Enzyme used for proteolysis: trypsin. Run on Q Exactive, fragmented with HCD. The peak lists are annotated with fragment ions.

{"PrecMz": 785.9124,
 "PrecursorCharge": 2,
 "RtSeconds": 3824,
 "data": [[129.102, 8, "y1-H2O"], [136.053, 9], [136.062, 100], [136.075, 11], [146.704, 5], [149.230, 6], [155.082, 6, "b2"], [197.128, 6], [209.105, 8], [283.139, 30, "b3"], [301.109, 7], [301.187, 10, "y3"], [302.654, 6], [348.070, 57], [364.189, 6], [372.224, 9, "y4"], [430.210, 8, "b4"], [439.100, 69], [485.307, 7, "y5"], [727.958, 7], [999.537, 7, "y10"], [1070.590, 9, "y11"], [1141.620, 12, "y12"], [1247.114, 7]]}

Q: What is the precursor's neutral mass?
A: Neutral mass: 1569.810 Da; formula: (m/z − 1.00728) × 2.

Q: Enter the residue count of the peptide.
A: Its length is 16 residues.

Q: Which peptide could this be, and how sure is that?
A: PGQFAANETVAIAGPK
Probability: 99%